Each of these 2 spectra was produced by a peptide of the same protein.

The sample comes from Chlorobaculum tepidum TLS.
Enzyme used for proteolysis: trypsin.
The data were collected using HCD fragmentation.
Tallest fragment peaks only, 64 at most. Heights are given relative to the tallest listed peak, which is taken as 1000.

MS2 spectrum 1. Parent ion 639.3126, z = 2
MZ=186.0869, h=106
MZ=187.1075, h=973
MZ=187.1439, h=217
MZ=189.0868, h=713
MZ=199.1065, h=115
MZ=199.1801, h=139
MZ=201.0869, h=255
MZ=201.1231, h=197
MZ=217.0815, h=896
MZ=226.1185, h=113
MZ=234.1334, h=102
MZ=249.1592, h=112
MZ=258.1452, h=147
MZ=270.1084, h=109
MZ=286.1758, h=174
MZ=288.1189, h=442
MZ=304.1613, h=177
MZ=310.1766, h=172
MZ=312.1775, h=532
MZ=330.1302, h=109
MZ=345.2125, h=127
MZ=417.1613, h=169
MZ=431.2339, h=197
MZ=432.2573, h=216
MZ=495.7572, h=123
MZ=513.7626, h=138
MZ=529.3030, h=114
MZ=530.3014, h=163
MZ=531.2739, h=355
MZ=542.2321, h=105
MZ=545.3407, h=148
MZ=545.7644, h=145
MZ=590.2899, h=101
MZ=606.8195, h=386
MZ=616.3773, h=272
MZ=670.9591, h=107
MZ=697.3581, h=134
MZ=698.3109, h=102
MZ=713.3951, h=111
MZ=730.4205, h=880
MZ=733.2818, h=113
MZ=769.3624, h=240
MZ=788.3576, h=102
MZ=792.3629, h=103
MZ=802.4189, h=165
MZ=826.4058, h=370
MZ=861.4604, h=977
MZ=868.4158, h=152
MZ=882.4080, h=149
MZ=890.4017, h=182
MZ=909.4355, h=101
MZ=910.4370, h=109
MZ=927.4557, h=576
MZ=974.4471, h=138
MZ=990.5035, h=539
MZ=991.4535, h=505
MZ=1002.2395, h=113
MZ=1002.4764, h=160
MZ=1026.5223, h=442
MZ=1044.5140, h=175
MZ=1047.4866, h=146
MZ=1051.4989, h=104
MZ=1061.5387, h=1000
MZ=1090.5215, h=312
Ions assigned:
mz,ion
304.1613,y2
432.2573,y3
545.3407,y4
616.3773,y5
730.4205,y6
861.4604,y7
431.2339,y7++
990.5035,y8
495.7572,y8++
1061.5387,y9
531.2739,y9++
217.0815,b2
288.1189,b3
417.1613,b4
733.2818,b7
713.3951,y6-NH3
1044.5140,y9-NH3
270.1084,b3-H2O
189.0868,a2
186.0869,int(NA)
201.0869,int(EA)
258.1452,int(KE)
330.1302,int(EAE)
Peptide matches:
#1 SEAEMNALKER | 99%

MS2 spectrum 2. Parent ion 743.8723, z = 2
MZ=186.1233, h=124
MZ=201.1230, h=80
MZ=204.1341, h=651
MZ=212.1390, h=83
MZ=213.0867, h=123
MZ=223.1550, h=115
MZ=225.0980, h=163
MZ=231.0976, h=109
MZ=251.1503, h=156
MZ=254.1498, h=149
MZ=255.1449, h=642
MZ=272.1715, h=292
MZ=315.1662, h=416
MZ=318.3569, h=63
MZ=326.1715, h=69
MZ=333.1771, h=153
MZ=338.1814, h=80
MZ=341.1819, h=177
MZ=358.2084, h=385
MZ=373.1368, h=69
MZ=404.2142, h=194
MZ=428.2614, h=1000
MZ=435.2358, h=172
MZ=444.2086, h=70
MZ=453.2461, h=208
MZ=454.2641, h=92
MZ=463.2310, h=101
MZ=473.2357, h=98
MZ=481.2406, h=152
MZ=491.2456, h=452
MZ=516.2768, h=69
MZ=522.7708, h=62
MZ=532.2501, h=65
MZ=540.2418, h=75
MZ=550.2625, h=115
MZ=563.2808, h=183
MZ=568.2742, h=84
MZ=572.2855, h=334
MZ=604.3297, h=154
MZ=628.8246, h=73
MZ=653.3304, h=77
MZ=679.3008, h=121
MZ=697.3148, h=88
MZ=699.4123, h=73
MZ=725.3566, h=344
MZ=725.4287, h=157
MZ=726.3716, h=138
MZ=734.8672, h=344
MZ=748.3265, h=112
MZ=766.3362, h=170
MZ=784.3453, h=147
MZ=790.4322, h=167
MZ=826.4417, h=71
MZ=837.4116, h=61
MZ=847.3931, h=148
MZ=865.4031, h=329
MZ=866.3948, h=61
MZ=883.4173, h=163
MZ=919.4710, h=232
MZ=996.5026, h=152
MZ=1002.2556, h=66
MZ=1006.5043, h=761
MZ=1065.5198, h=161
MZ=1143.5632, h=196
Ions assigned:
mz,ion
204.1341,y2
333.1771,y3
404.2142,y4
491.2456,y5
604.3297,y6
790.4322,y8
919.4710,y9
1006.5043,y10
1143.5632,y11
572.2855,y11++
628.8246,y12++
231.0976,b2
481.2406,b4
568.2742,b5
697.3148,b6
784.3453,b7
883.4173,b8
996.5026,b9
186.1233,y2-H2O
315.1662,y3-H2O
473.2357,y5-H2O
563.2808,y11-H2O++
213.0867,b2-H2O
326.1715,b3-H2O
463.2310,b4-H2O
550.2625,b5-H2O
679.3008,b6-H2O
766.3362,b7-H2O
865.4031,b8-H2O
1065.5198,b10-H2O
453.2461,a4
734.8672,parent-H2O++
201.1230,int(IS)
223.1550,int(LH-CO)
225.0980,int(HS)
251.1503,int(LH)
338.1814,int(LHS)
Peptide matches:
#1 ETLHSESVISAEGK | 99%

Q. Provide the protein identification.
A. Aspartate--tRNA(Asp/Asn) ligase (aspS, Q8KCT7).

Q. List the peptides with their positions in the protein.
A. ETLHSESVISAEGK (75-88), SEAEMNALKER (386-396).

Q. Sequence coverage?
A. 25 of its 603 residues (4%).